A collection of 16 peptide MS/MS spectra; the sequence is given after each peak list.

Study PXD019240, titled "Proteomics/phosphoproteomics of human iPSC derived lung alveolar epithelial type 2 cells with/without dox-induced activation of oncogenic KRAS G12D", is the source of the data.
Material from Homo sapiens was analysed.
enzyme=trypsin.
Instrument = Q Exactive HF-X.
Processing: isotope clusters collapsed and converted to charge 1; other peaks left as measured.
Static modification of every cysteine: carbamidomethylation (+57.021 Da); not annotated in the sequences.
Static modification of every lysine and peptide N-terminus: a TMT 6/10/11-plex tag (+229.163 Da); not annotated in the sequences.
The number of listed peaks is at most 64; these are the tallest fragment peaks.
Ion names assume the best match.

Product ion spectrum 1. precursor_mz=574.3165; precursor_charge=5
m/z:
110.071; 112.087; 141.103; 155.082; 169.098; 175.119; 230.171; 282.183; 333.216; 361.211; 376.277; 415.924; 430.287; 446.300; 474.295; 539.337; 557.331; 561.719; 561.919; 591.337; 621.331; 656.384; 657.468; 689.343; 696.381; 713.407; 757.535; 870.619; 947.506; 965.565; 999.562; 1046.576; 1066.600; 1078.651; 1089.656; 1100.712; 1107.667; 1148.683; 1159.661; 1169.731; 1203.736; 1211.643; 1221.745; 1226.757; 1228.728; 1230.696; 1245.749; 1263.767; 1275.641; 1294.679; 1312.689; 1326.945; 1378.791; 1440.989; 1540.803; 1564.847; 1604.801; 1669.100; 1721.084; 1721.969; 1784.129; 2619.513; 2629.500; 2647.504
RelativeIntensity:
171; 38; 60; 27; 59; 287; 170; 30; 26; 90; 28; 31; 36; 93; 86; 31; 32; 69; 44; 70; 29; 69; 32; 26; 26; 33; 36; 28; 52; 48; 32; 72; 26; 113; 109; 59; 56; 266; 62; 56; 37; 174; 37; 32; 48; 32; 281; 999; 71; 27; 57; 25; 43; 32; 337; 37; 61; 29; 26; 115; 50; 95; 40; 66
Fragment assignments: y1 +R (175.119), y6 (713.407), y11 (1263.767), y12 +D (1378.791), b1 +M (361.211), b2 +I (474.295), b3 +M[Oxidation] (621.331), b9 (1275.641), b12 +TLD (1604.801), y6-NH3 (696.381), y8-NH3 (965.565), y9-NH3 (1078.651), y9-H2O²⁺ (539.337), y11-H2O (1245.749), b3-CH4SO (557.331), b7-CH4SO (999.562), b9-CH4SO (1211.643), b10-CH4SO (1312.689), b12-CH4SO (1540.803), a1 (333.216), a2 (446.300), PA-CO internal (141.103), PG internal (155.082), PA internal (169.098), PAL internal (282.183), R-NH3 immonium (112.087), cleaved tag (230.171)
Match: MIM[Oxidation]ATNRPDTLDPALLRPGRLDR [0.90]
Explained intensity: 61%
Protein: 26S proteasome regulatory subunit 10B (PSMC6, P62333)

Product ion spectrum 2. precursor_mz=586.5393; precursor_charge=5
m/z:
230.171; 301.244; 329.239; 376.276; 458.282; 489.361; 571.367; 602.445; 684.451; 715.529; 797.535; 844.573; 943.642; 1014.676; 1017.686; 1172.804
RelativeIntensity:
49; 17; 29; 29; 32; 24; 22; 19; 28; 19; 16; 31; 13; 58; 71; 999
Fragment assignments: y1 +K (376.276), y2 +I (489.361), b1 +V (329.239), b2 +E (458.282), b3 +L (571.367), b4 +I (684.451), a1 (301.244), cleaved tag (230.171)
Match: VELIPTKENNTGYINASHIK [0.85]
Explained intensity: 16%

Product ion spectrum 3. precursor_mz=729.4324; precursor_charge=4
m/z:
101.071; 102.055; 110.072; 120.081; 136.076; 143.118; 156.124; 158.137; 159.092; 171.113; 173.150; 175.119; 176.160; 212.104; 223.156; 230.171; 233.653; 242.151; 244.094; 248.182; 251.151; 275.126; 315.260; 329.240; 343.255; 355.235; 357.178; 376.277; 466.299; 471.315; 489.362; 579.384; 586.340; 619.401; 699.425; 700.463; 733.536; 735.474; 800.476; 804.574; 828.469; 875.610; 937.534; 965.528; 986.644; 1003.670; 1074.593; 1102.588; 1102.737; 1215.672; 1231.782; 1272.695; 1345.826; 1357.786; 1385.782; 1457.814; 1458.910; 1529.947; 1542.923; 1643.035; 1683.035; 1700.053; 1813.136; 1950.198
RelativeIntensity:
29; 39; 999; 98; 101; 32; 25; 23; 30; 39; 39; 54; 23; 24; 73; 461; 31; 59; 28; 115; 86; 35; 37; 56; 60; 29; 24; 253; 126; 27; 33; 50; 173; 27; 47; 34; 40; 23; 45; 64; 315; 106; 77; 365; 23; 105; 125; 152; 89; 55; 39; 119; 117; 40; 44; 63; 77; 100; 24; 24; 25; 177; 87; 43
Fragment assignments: y1 +K (376.277), y2 +K (733.536), y3 +A (804.574), y4 +A (875.610), y5 +Q (1003.670), y6 +V (1102.737), y7 +E (1231.782), y8 +N (1345.826), y9 +L (1458.910), y10 +A (1529.947), y11 +L (1643.035), y12 +G (1700.053), y13 +L (1813.136), y14 +H (1950.198), b1 +I (343.255), b2 +Q (471.315), b3 +D (586.340), b4 +L (699.425), b5 +E (828.469), b6 +H (965.528), b7 +H (1102.588), b8 +L (1215.672), b9 +G (1272.695), b10 +L (1385.782), y5-NH3 (986.644), y12-NH3 (1683.035), a1 (315.260), a5 (800.476), a6 (937.534), a7 (1074.593), a10 (1357.786), LG-CO internal (143.118), LG internal (171.113), HL-CO internal (223.156), GLA internal (242.151), QD internal (244.094), HL internal (251.151), HH internal (275.126), LGLA internal (355.235), QDL internal (357.178), Q immonium (101.071), E immonium (102.055), H immonium (110.072), cleaved tag (230.171)
Match: IQDLEHHLGLALNEVQAAKK [0.99]
Explained intensity: 83%
Protein: Rab GTPase-activating protein 1 (RABGAP1, Q9Y3P9)

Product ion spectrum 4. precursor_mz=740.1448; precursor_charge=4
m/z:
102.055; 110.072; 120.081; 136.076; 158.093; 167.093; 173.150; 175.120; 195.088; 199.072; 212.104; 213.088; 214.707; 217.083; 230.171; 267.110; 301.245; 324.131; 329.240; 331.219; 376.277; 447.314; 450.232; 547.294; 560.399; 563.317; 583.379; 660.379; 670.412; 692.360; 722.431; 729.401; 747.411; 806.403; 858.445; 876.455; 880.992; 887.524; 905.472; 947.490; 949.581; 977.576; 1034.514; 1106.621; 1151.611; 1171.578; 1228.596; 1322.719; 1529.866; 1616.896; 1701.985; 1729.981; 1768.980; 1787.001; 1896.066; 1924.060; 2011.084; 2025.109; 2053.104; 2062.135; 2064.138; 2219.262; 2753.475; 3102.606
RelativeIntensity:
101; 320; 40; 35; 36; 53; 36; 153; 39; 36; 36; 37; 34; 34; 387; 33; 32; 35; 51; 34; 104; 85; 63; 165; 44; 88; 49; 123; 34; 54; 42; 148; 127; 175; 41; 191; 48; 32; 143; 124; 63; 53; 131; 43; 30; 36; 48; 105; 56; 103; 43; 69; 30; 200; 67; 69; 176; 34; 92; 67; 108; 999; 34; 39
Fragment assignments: y1 +R (175.120), y4 +TSS (450.232), y5 +L (563.317), y6 +E (692.360), y7 +N (806.403), y8 +V (905.472), y9 +E (1034.514), y10 +H (1171.578), y11 +G (1228.596), y16 (2011.084), b1 +T (331.219), b3 +SE (547.294), b4 +L (660.379), b5 +S (747.411), b6 +E (876.455), b7 +A (947.490), b10 +PQK (1529.866), b11 +S (1616.896), b12 +L (1729.981), b13 +G (1787.001), b14 +H (1924.060), b15 +E (2053.104), y1-NH3 (158.093), b5-H2O (729.401), b6-H2O (858.445), b13-H2O (1768.980), a12 (1701.985), a14 (1896.066), a15 (2025.109), GH-CO internal (167.093), GH internal (195.088), SE-H2O internal (199.072), SE internal (217.083), HE internal (267.110), GHE internal (324.131), PQK internal (583.379), PQKS internal (670.412), E immonium (102.055), H immonium (110.072), cleaved tag (230.171)
Match: TSELSEAPQKSLGHEVNELTSSR [0.99]
Explained intensity: 64%
Protein: Girdin (CCDC88A, Q3V6T2)

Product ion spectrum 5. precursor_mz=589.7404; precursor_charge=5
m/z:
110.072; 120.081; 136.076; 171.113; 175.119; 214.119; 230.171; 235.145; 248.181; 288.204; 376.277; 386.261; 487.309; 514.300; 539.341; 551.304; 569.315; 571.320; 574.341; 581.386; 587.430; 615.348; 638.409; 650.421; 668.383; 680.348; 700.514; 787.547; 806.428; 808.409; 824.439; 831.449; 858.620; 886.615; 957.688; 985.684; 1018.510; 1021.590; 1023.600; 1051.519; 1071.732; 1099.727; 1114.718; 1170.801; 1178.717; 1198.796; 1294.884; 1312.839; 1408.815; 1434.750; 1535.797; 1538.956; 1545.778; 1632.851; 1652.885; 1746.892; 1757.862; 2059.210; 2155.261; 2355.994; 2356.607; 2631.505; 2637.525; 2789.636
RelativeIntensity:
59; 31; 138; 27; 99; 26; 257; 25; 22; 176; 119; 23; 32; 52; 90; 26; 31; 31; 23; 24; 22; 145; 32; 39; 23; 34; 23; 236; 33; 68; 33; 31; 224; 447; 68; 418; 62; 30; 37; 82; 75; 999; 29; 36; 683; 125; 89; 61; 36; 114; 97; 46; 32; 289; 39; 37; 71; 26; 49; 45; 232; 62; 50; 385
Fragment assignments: y1 +R (175.119), y2 +I (288.204), y4 +PE (514.300), y5 +T (615.348), y9 (1051.519), y12 +NIR (1434.750), y13 +T (1535.797), y14 +P (1632.851), y15 +N (1746.892), b1 +K (587.430), b2 +I (700.514), b3 +S (787.547), b4 +V (886.615), b5 +V (985.684), b6 +N (1099.727), b7 +V (1198.796), b8 +N (1312.839), y14-NH3²⁺ (808.409), a4 (858.620), a5 (957.688), a6 (1071.732), a7 (1170.801), VN internal (214.119), H immonium (110.072), cleaved tag (230.171)
Match: KISVVNVNPTNIRPHSDTPEIR [0.99]
Explained intensity: 60%
Protein: TRAF2 and NCK-interacting protein kinase (TNIK, Q9UKE5)

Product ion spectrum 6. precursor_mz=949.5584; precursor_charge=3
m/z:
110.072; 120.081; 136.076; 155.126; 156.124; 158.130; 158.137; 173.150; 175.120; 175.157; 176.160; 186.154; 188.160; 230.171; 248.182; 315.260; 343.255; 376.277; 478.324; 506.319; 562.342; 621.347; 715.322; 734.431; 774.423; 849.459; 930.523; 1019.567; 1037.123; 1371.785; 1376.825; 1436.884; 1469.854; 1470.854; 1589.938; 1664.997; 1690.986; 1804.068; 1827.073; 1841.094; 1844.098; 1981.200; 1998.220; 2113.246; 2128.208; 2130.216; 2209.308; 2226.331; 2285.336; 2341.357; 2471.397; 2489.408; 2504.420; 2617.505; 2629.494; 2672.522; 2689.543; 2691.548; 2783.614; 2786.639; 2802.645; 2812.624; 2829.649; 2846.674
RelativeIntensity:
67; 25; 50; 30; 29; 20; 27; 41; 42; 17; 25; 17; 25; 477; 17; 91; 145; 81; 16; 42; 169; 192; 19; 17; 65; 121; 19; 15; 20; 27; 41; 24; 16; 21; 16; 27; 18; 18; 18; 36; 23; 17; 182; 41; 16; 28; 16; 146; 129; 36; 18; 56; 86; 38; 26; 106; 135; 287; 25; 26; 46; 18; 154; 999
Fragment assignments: y1 +K (376.277), y3 +GE (562.342), y5 +PD (774.423), y6 +R (930.523), y10 (1371.785), y11 +V (1470.854), y14 +VAK (1998.220), y15 +D (2113.246), y16 +I (2226.331), y17 +D (2341.357), y18 +Y (2504.420), b1 +L (343.255), b2 +Y (506.319), b3 +D (621.347), b4 +I (734.431), b5 +D (849.459), b7 +VA (1019.567), b8 +K (1376.825), b10 +VN (1589.938), b11 +T (1690.986), b12 +L (1804.068), b14²⁺ +IR (1037.123), b16 +PD (2285.336), b18 +GE (2471.397), y14-NH3 (1981.200), y16-NH3 (2209.308), a1 (315.260), a2 (478.324), p (2846.674), Y immonium (136.076), cleaved tag (230.171)
Match: LYDIDVAKVNTLIRPDGEK [0.99]
Explained intensity: 69%
Protein: Large ribosomal subunit protein uL23 (RPL23A, P62750)

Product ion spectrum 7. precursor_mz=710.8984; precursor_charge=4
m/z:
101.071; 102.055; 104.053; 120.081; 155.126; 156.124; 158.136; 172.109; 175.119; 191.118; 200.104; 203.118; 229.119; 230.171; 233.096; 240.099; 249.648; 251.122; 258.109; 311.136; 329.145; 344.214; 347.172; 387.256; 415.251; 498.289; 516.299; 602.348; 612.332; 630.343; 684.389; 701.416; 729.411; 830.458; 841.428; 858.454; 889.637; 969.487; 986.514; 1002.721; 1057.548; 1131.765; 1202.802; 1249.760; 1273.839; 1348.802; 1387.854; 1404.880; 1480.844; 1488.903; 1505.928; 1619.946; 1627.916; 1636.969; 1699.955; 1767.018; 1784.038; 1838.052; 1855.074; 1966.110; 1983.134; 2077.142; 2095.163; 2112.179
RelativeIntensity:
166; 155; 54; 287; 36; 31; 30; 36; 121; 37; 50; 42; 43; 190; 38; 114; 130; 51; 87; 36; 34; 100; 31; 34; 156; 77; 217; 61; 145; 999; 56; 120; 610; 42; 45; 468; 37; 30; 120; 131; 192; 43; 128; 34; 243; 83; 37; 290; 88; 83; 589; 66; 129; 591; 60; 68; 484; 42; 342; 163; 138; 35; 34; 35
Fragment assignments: y1 +R (175.119), y3 +KK (889.637), y4 +I (1002.721), y5 +E (1131.765), y6 +A (1202.802), y7 +A (1273.839), y8 +M (1404.880), y9 +T (1505.928), y10 +M (1636.969), y11 +F (1784.038), y12 +A (1855.074), y13 +Q (1983.134), y14 +E (2112.179), b1 +N (344.214), b2 +A (415.251), b3 +T (516.299), b4 +N (630.343), b5 +V (729.411), b6 +E (858.454), b7 +Q (986.514), b8 +A (1057.548), y8-NH3 (1387.854), y9-NH3 (1488.903), y10-NH3 (1619.946), y11-NH3 (1767.018), y12-NH3 (1838.052), y13-NH3 (1966.110), y14-NH3 (2095.163), b3-H2O (498.289), b4-H2O (612.332), b6-NH3 (841.428), b7-NH3 (969.487), a2 (387.256), a4 (602.348), a5 (701.416), a6 (830.458), QA-CO internal (172.109), QA internal (200.104), VE internal (229.119), MT internal (233.096), EQ-H2O internal (240.099), EQ internal (258.109), EQA-H2O internal (311.136), EQA internal (329.145), QAF internal (347.172), Q immonium (101.071), E immonium (102.055), M immonium (104.053), F immonium (120.081), cleaved tag (230.171)
Match: NATNVEQAFMTMAAEIKKR [0.99]
Explained intensity: 91%
Protein: Ras-related protein Rab-1B (RAB1B, Q9H0U4)

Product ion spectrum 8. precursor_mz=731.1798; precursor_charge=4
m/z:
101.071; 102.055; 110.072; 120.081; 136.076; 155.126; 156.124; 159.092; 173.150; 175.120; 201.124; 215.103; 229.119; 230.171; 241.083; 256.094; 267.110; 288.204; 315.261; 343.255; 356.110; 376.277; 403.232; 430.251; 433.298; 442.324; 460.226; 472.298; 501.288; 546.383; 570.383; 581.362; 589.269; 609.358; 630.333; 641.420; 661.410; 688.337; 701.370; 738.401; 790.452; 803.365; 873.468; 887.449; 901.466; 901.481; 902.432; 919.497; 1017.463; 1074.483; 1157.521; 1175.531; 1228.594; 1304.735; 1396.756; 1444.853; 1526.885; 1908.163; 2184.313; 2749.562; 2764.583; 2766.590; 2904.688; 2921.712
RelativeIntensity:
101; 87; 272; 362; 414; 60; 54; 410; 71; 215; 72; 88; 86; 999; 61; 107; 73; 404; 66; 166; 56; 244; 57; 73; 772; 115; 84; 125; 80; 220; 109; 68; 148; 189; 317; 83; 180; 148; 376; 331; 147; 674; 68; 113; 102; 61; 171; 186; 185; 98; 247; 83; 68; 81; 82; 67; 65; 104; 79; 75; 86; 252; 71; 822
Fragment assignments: y1 +R (175.120), y12 (1908.163), y14 +YI (2184.313), b1 +L (343.255), b2 +E (472.298), b3 +H (609.358), b4 +E (738.401), b5 +Y (901.466), a1 (315.261), a5 (873.468), p (2921.712), Q immonium (101.071), E immonium (102.055), H immonium (110.072), F immonium (120.081), Y immonium (136.076), cleaved tag (230.171)
Match: LEHEYIQNFKILQAGFKR [0.90]
Explained intensity: 38%
Protein: Microtubule-associated protein RP/EB family member 1 (MAPRE1, Q15691)

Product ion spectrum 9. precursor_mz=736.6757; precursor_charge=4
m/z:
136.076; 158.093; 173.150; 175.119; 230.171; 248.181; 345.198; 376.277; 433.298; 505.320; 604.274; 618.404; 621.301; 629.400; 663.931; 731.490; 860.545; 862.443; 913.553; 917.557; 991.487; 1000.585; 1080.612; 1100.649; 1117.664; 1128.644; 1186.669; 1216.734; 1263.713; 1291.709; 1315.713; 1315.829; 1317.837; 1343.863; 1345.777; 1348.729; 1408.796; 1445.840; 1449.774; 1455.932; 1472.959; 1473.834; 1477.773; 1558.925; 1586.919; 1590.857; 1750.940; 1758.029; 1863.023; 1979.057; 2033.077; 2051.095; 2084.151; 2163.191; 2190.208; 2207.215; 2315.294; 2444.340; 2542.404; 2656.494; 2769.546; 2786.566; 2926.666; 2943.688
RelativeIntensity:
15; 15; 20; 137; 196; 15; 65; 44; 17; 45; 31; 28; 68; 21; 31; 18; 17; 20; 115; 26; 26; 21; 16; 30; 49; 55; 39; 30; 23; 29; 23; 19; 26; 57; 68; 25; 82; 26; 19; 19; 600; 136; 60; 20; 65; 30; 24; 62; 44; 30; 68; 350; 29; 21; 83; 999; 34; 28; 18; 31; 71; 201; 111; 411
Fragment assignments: y1 +R (175.119), y5 (629.400), y13 (1758.029), y16 +PND (2084.151), b3 +CIK (860.545), b6 +PND (1186.669), b14 (2315.294), b15 +E (2444.340), b17 +VL (2656.494), y1-NH3 (158.093), p (2943.688), cleaved tag (230.171)
Match: CIKPNDAKQPGRFDEVLIR [0.90]
Explained intensity: 20%
Protein: Unconventional myosin-Ic (MYO1C, O00159)

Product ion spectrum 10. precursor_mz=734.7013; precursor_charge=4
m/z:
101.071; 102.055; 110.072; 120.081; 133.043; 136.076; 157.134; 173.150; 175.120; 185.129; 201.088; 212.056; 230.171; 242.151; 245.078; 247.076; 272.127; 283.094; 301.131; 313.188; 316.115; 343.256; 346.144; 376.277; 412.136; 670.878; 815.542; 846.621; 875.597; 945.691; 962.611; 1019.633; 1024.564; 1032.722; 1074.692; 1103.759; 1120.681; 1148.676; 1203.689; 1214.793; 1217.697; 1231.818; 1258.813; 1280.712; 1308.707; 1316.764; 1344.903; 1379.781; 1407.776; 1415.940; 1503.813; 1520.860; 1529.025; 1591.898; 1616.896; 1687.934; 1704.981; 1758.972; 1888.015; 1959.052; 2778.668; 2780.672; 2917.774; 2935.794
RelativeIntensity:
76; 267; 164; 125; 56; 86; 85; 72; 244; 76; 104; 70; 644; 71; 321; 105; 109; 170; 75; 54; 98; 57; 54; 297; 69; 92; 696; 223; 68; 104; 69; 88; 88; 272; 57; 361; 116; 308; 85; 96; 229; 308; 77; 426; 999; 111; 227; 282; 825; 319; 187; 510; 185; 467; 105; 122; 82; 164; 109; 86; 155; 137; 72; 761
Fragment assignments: y1 +K (376.277), y3 +IK (846.621), y4 +V (945.691), y5 +S (1032.722), y6 +A (1103.759), y7 +Q (1231.818), y8 +L (1344.903), y9 +A (1415.940), y10 +I (1529.025), b1 +L (343.256), b3 +KD (815.542), b4 +F (962.611), b5 +G (1019.633), b6 +E (1148.676), b7 +C (1308.707), b8 +V (1407.776), b9 +I (1520.860), b10 +A (1591.898), b11 +L (1704.981), y7-NH3 (1214.793), a6 (1120.681), a7 (1280.712), a8 (1379.781), p (2935.794), IA-CO internal (157.134), IA internal (185.129), LQ internal (242.151), ALQ internal (313.188), Q immonium (101.071), E immonium (102.055), F immonium (120.081), C(cam) immonium (133.043), cleaved tag (230.171)
Match: LKDFGECVIALQASVIKK [0.99]
Explained intensity: 72%
Protein: Tyrosine-protein kinase BAZ1B (BAZ1B, Q9UIG0)

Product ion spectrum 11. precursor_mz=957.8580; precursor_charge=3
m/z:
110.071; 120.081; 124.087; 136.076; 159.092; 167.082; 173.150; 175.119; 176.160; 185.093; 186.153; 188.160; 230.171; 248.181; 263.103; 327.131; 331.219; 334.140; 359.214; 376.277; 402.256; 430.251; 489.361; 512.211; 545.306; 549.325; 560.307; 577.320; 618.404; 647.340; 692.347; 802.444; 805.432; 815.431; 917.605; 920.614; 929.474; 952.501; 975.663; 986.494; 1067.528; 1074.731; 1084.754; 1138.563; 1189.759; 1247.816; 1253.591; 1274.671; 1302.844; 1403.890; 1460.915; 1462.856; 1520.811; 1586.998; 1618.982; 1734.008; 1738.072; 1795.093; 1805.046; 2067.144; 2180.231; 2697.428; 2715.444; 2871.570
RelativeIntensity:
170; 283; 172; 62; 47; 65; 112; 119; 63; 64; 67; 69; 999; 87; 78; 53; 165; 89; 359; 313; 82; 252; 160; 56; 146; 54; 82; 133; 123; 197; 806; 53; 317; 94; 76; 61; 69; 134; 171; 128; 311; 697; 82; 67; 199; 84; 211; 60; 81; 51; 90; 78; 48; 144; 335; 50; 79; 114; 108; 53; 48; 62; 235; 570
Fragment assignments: y1 +K (376.277), y2 +L (489.361), y3 +E (618.404), y4 +K (975.663), y5 +V (1074.731), y6 +D (1189.759), y7 +I (1302.844), y8 +T (1403.890), y9 +G (1460.915), y11 +GT (1618.982), y12 +D (1734.008), y13 +A (1805.046), y15 +FD (2067.144), y16 +L (2180.231), b1 +E (359.214), b2 +A (430.251), b3 +F (577.320), b4 +D (692.347), b5 +L (805.432), b6 +F (952.501), b7 +D (1067.528), b8 +A (1138.563), b9 +D (1253.591), a1 (331.219), a2 (402.256), a3 (549.325), p (2871.570), FD internal (263.103), AFD internal (334.140), F immonium (120.081), cleaved tag (230.171)
Match: EAFDLFDADGTGTIDVKELK [0.99]
Explained intensity: 70%
Protein: Centrin-2 (CETN2, P41208)

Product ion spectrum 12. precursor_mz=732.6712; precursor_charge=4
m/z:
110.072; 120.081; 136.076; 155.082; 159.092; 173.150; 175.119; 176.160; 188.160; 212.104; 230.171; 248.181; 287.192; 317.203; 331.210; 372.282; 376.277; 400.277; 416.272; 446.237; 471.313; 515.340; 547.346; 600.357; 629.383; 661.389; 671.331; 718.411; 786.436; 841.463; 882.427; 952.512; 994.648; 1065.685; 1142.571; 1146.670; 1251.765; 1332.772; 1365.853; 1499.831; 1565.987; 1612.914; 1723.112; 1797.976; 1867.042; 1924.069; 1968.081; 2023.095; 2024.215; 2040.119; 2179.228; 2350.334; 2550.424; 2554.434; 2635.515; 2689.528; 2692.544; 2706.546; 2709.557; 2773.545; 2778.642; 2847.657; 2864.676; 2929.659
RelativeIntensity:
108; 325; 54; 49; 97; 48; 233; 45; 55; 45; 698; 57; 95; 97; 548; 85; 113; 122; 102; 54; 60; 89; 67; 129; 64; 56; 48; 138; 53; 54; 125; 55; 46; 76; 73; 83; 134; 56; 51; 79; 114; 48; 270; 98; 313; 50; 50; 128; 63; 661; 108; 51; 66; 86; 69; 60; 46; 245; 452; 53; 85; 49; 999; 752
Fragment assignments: y1 +K (376.277), y4 +FNK (994.648), y5 +A (1065.685), y6 +W (1251.765), b1 +S (317.203), b2 +V (416.272), b3 +V (515.340), b4 +N (629.383), b6-CH4SO (841.463), b8-CH4SO (1142.571), b9-CH4SO (1499.831), b10-CH4SO (1612.914), F immonium (120.081), W immonium (159.092), cleaved tag (230.171)
Match: SVVNM[Oxidation]EWDKIWAFNKK [0.90]
Explained intensity: 22%
Protein: Bifunctional glutamate/proline--tRNA ligase (EPRS1, P07814)

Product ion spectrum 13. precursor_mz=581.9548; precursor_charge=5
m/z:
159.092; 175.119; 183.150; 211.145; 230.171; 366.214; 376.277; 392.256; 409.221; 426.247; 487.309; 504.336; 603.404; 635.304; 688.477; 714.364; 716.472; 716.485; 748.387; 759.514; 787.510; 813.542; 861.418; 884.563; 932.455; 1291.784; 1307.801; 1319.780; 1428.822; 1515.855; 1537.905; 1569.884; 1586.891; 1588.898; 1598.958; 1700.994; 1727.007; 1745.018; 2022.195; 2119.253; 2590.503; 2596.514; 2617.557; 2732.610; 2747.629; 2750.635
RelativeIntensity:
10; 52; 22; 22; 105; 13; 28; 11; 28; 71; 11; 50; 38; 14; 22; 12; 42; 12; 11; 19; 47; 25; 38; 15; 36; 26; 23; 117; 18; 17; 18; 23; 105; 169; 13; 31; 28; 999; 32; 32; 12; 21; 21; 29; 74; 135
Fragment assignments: y1 +R (175.119), y9 (1307.801), y13 (2022.195), y14 +P (2119.253), b2 +KE (716.472), b3 +A (787.510), b4 +P (884.563), b8 (1598.958), a2 (688.477), a3 (759.514), cleaved tag (230.171)
Match: KEAPPMEKPEVVKTHLR [0.90]
Explained intensity: 15%
Protein: Small ribosomal subunit protein uS19 (RPS15, P62841)

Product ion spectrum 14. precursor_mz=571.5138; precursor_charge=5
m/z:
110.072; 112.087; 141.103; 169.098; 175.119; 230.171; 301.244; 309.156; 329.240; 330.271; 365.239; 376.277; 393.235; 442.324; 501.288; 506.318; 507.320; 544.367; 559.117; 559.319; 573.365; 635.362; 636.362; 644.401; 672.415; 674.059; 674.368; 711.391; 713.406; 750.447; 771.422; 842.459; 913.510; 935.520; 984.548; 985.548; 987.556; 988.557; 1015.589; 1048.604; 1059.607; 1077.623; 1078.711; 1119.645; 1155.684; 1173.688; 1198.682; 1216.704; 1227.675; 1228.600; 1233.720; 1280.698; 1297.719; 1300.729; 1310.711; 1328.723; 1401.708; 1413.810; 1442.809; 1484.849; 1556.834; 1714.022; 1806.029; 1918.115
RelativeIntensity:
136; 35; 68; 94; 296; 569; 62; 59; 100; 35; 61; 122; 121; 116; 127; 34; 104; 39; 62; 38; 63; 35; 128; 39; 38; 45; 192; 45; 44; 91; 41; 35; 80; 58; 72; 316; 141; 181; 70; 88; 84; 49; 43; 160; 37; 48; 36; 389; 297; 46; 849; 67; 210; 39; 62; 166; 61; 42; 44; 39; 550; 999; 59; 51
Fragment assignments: y1 +R (175.119), y6 (713.406), y11 (1297.719), b1 +V (329.240), b2 +L (442.324), b3 +M (573.365), b4 +A (644.401), b7 +TNR (1015.589), b9 +PD (1227.675), b10 +T (1328.723), b12 +LD (1556.834), y11-CH4SO (1233.720), y11-NH3 (1280.698), b6-NH3 (842.459), b10-H2O (1310.711), a1 (301.244), a10 (1300.729), R-NH3 immonium (112.087), cleaved tag (230.171)
Match: VLMATNRPDTLDPALM[Oxidation]RPGRLDR [0.90]
Explained intensity: 43%
Protein: 26S proteasome regulatory subunit 7 (PSMC2, P35998)

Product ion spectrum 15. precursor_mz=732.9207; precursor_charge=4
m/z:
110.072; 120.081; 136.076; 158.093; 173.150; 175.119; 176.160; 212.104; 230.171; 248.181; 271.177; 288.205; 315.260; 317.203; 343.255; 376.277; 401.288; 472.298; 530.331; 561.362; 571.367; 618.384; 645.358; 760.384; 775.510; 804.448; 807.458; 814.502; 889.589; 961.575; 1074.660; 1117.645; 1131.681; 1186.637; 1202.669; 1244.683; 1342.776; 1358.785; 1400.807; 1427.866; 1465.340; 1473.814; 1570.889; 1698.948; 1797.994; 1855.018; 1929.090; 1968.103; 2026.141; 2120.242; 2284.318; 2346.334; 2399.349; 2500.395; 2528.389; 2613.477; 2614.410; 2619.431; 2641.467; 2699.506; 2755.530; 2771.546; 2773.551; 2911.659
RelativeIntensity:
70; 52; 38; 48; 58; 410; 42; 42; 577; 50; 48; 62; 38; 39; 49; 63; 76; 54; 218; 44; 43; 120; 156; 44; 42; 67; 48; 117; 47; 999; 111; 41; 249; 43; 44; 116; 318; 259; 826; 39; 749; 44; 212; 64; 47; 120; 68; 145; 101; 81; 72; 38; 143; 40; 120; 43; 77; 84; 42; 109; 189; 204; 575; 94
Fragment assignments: y1 +R (175.119), y2 +L (288.205), y3 +I (401.288), y4 +E (530.331), y5 +D (645.358), y6 +D (760.384), y7 +K (1117.645), y9 +QL (1358.785), y10 +D (1473.814), y13 +PNL (1797.994), y14 +G (1855.018), y15 +I (1968.103), b1 +S (317.203), b3 +TK (775.510), b5 +AD (961.575), b6 +I (1074.660), b7 +G (1131.681), b9 +PN (1342.776), b11 +LD (1570.889), b12 +Q (1698.948), b15 +LKD (2284.318), b16 +D (2399.349), b17 +E (2528.389), b18 +I (2641.467), y1-NH3 (158.093), y2-NH3 (271.177), a17 (2500.395), a18 (2613.477), PN internal (212.104), cleaved tag (230.171)
Match: STKADIGPNLDQLKDDEILR [0.99]
Explained intensity: 52%
Protein: DNA excision repair protein ERCC-6-like (ERCC6L, Q2NKX8)

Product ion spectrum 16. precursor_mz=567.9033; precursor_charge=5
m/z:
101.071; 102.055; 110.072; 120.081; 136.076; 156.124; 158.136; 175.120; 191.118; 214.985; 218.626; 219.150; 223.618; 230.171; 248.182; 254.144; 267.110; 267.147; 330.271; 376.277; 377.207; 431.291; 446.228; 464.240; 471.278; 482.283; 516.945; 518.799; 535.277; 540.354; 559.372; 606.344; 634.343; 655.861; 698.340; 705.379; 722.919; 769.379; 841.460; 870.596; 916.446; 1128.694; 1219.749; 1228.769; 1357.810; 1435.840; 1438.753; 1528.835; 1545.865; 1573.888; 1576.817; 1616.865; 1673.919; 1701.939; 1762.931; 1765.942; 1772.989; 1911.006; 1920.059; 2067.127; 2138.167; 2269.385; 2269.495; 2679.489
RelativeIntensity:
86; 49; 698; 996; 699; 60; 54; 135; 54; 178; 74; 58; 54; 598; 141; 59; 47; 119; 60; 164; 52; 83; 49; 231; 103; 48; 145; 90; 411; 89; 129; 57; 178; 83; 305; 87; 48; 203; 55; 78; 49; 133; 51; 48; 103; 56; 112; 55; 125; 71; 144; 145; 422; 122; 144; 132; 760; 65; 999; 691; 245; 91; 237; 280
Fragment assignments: y1 +K (376.277), y3 +HK (870.596), y8 (1545.865), y9 +Q (1673.919), y10 +V (1772.989), y11 +F (1920.059), y12 +F (2067.127), y13 +A (2138.167), b1 +M[Oxidation] (377.207), b2 +S (464.240), b3 +A (535.277), b4 +Y (698.340), b5 +A (769.379), b6 +F (916.446), y8-NH3 (1528.835), b2-H2O (446.228), b3-CH4SO (471.278), b4-CH4SO (634.343), b5-CH4SO (705.379), EH internal (267.110), Q immonium (101.071), E immonium (102.055), H immonium (110.072), F immonium (120.081), Y immonium (136.076), cleaved tag (230.171)
Match: M[Oxidation]SAYAFFVQTCREEHKK [0.99]
Explained intensity: 69%
Protein: High mobility group protein B3 (HMGB3, O15347)